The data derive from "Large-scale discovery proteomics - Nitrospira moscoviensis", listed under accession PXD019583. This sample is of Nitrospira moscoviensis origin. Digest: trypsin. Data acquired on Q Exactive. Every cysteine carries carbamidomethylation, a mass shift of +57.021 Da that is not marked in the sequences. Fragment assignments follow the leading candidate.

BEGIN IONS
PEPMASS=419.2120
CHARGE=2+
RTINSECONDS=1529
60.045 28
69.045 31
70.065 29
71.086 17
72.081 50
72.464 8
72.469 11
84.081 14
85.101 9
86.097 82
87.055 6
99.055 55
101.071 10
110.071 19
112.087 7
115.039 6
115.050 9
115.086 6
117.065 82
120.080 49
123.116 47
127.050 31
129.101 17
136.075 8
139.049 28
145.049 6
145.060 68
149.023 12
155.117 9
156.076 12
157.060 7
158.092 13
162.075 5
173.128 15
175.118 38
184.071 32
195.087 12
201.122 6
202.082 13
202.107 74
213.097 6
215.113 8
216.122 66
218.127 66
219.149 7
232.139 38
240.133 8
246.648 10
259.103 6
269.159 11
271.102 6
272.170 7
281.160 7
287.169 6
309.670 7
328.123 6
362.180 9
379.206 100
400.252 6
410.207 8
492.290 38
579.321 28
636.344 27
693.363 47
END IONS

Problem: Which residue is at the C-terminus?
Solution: Arginine, written R.

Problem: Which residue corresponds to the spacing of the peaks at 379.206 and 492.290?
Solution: gap=113.084; residue=leucine or isoleucine (L/I); residue mass=113.084

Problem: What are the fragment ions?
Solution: 175.118 y1 | 232.139 y2 | 379.206 y3 | 492.290 y4 | 246.648 y4++ | 579.321 y5 | 636.344 y6 | 693.363 y7 | 145.060 b2 | 202.082 b3 | 259.103 b4 | 158.092 y1-NH3 | 215.113 y2-NH3 | 362.180 y3-NH3 | 281.160 y5-H2O++ | 309.670 y6-H2O++ | 127.050 b2-H2O | 184.071 b3-H2O | 328.123 b5-H2O | 117.065 a2 | 410.207 prec-H2O++ | 87.055 int. GG-CO | 115.050 int. GG | 173.128 int. SL-CO | 201.122 int. SL | 60.045 imm S | 86.097 imm L/I | 112.087 imm R-NH3 | 120.080 imm F

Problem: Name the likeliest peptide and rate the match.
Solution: GSGGSLFGR - firm

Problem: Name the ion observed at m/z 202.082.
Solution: m/z 202.082: b3, the first 3 residues (GSG), charge 1+.

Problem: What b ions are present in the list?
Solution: b2, b3 and b4.